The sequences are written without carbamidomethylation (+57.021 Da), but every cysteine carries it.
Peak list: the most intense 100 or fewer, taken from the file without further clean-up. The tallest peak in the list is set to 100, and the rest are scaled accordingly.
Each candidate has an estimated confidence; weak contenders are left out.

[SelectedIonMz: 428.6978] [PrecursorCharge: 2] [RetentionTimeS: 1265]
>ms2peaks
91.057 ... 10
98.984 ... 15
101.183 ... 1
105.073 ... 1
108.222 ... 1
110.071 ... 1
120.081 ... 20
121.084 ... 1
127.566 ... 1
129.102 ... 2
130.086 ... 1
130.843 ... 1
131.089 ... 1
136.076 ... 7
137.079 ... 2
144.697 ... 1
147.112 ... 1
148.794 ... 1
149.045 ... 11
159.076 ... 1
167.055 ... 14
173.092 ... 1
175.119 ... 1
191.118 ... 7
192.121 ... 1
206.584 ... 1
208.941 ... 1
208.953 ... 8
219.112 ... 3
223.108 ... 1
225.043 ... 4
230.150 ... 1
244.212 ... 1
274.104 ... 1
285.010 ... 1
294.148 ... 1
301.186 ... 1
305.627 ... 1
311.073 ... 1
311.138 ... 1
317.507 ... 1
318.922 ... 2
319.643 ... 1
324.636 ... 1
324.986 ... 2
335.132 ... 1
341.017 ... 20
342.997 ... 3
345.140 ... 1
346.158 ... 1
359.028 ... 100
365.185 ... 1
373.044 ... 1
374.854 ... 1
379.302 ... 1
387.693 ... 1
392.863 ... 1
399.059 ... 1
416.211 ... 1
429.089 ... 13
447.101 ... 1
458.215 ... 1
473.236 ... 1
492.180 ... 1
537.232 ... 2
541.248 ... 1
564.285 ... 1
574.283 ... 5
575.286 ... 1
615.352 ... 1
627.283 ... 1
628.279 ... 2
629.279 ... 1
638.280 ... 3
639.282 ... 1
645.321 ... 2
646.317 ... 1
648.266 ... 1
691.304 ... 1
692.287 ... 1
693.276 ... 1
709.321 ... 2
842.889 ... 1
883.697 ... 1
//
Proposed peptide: FATGDAM[+15.9949]K
Certainty: 0.99
Modifications: oxidation on M7 | Monoisotopic mass: 855.3797 Da | Precursor mass error: +1.6 ppm | Explained intensity: 20% | Bonds covered: 6 of 7 | Protein: Sulfate adenylyltransferase (AS, O76156) | Position in protein: 416-423 | Protein's organism: Entamoeba histolytica | Order taken from the database: G4-D5
Peak annotations: 120.081 immonium F, 191.118 a2, 574.283 y6-CH4SO, 638.280 y6, 219.112 b2, 129.102 y1-H2O, 645.321 y7-CH4SO, 537.232 y5, 709.321 y7, 365.185 y3, 121.084 immonium F 13C, 301.186 y3-CH4SO, 575.286 y6-CH4SO 13C, 147.112 y1, 692.287 y7-NH3, 346.158 y7-H2O++, 473.236 y5-CH4SO, 639.282 y6 13C, 691.304 y7-H2O, 294.148 y2, 230.150 y2-CH4SO, 130.086 y1-NH3, 192.121 a2 13C, 319.643 y6++, 416.211 y4-CH4SO

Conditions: Source organism: Entamoeba histolytica HM-1:IMSS. The sample: strain: HM-1:IMSS; material: trophozoites; genotype: HA-EhRacM overexpression; treatment: DSP crosslinking; medium: BIS medium; extract: anti-HA co-immunoprecipitation eluate. The digesting enzyme was trypsin. Instrument of acquisition: Orbitrap Fusion Lumos.